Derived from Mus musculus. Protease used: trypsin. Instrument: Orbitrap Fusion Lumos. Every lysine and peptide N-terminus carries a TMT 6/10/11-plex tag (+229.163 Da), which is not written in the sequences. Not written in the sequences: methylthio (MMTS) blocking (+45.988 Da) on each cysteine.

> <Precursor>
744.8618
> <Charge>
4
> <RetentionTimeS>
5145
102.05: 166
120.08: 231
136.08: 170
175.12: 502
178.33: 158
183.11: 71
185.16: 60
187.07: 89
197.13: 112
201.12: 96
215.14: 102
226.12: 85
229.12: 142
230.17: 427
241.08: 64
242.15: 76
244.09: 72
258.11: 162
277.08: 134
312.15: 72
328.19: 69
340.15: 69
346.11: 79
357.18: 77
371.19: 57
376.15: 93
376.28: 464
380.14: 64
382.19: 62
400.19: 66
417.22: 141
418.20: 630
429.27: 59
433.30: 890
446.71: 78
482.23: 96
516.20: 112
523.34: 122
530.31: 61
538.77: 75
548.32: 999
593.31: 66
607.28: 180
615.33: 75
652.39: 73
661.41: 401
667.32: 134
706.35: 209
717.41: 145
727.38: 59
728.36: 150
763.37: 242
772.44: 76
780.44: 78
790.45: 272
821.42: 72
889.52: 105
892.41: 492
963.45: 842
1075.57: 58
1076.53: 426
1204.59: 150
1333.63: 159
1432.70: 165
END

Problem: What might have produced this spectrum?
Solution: LCDVGEAIQEVM(ox)ESYEVEIDGK - high, 99%

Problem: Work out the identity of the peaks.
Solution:
m/z 376.28: y1 +K
m/z 433.30: y2 +G
m/z 548.32: y3 +D
m/z 661.41: y4 +I
m/z 790.45: y5 +E
m/z 889.52: y6 +V
m/z 607.28: b3 +LCD
m/z 706.35: b4 +V
m/z 763.37: b5 +G
m/z 892.41: b6 +E
m/z 963.45: b7 +A
m/z 1076.53: b8 +I
m/z 1204.59: b9 +Q
m/z 1333.63: b10 +E
m/z 1432.70: b11 +V
m/z 530.31: y3-H2O
m/z 772.44: y5-H2O
m/z 187.07: internal GE
m/z 201.12: internal EV-CO
m/z 229.12: internal EV
m/z 242.15: internal IQ
m/z 258.11: internal QE
m/z 277.08: internal M(ox)E
m/z 357.18: internal QEV
m/z 371.19: internal IQE
m/z 376.15: internal EVM(ox)
m/z 380.14: internal ESY
m/z 102.05: immonium E
m/z 136.08: immonium Y
m/z 230.17: cleaved tag

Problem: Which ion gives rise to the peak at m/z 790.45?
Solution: The peak at m/z 790.45 comes from y5, that is, the last 5 residues (EIDGK), charge 1+.

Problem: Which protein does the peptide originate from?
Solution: Methionine aminopeptidase 2 (Metap2, O08663), residues 297 to 318.

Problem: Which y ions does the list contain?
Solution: y1, y2, y3, y4, y5 and y6.

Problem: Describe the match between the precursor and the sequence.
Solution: The m/z calculates to 744.8628, so the error is -1.3 ppm.